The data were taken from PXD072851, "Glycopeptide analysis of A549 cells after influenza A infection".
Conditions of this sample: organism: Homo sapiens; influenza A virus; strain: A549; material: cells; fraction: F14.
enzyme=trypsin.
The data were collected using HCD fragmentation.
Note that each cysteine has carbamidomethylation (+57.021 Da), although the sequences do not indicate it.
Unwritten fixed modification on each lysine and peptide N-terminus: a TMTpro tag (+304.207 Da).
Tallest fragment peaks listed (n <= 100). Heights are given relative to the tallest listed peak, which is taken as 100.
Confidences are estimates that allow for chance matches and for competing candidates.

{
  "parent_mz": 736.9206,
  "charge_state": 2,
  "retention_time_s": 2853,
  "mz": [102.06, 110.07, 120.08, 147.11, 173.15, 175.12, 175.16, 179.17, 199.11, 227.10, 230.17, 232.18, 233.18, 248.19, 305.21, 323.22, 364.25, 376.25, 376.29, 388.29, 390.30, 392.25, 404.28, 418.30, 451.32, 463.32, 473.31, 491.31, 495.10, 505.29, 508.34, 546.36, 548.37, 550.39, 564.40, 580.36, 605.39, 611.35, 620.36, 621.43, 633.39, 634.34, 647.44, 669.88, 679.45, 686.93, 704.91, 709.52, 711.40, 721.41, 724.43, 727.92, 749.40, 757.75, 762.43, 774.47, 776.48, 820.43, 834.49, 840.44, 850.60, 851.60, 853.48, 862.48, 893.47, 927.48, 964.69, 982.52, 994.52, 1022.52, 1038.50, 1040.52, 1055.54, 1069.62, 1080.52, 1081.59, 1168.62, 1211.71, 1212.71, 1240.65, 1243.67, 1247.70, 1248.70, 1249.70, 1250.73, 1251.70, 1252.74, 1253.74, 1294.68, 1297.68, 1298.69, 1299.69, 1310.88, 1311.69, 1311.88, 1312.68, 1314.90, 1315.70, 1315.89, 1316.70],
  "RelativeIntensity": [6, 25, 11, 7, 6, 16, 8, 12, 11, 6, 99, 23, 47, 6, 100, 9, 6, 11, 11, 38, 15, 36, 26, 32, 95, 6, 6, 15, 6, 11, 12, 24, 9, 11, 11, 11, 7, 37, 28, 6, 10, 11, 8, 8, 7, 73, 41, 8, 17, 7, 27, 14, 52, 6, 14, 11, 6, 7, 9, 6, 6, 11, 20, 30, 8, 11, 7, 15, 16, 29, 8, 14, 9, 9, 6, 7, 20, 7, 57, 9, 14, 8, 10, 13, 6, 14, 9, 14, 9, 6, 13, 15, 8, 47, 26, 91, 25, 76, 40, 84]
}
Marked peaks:
y1: 451.32
y2: 580.36
y3: 711.40
y4: 840.44
y5: 927.48
y6: 1055.54
b1: 418.30
b2: 546.36
b3: 633.39
b4: 762.43
b5: 893.47
b6: 1022.52
y6-NH3: 1038.50
a1: 390.30
a3: 605.39
a6: 994.52
imm E: 102.06
intact tag: 305.21
Candidate peptides: {"LQSEMEK": "99%"}
Formula: C51[13C]14H111N11[15N]4O20S
Error: +4.4 ppm
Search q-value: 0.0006
Protein: Pericentrin (PCNT, O95613)
Protein positions: 332-338
Taxon: Homo sapiens
Precursor neutral mass: 1471.827 Da
Order taken from the database: none